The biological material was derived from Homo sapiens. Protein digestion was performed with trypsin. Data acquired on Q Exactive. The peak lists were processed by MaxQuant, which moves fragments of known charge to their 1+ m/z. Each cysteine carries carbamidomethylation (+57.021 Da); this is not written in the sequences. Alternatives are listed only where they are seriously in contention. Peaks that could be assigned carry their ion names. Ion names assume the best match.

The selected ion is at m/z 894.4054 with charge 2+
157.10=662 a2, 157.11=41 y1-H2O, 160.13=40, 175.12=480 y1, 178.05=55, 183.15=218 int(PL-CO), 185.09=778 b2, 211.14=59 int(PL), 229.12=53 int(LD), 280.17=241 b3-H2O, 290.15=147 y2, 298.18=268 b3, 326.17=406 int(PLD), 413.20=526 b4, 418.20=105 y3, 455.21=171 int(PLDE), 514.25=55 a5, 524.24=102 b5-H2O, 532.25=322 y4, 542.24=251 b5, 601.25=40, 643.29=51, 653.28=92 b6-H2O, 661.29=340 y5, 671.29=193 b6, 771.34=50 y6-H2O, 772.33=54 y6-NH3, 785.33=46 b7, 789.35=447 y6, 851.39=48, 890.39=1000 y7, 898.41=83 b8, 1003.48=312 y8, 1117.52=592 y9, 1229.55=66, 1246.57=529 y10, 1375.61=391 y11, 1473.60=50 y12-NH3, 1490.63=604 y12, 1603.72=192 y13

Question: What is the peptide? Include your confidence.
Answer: SPLDEENLTQENQDR
Reliability: almost certain

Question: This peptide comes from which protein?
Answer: Alpha-1-antichymotrypsin (SERPINA3, P01011), residues 27 to 41.

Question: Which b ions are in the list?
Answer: b2, b3, b4, b5, b6, b7 and b8.

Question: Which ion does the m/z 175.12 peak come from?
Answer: The ion observed at m/z 175.12 is y1. It represents the last residue (R), charge 1+.